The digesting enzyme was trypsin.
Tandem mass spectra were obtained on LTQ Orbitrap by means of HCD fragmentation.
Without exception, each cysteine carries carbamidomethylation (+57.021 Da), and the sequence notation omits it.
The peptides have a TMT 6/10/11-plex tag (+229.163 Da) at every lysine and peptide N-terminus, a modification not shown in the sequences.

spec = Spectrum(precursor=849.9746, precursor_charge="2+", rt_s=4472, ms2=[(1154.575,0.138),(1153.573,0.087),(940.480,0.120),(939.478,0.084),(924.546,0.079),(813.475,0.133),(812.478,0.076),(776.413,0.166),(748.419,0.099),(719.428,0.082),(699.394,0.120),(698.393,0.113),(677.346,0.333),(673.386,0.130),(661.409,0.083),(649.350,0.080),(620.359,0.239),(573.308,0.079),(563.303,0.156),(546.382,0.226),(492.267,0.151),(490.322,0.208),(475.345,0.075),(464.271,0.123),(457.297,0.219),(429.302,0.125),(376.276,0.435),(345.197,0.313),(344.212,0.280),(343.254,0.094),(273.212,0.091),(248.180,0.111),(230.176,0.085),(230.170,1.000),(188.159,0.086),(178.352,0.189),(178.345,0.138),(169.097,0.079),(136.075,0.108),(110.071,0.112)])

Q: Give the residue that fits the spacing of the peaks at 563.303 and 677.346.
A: Difference 114.043, in line with asparagine (N) (residue mass 114.043).

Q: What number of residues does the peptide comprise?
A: Length: 11 residues.

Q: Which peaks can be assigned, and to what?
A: 230.170 is tag ion, 376.276 is y1+, 677.346 is b4+, 345.197 is b1+, 546.382 is y3+, 776.413 is b5+, 563.303 is b3+, 492.267 is b2+, 464.271 is a2+, 136.075 is Y immonium, 748.419 is a5+, 1153.573 is b8+, 939.478 is b6+, 661.409 is y4+, 649.350 is a4+, 475.345 is y2+

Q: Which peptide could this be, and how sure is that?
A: DFANVYVDAVK
ID confidence: very strong, 99%
Other candidates: none found

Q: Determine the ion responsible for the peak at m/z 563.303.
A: The ion observed at m/z 563.303 is b3+. It represents the first 3 residues (DFA), charge 1+.

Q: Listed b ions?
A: b1, b2, b3, b4, b5, b6 and b8.

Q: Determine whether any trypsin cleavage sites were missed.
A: No.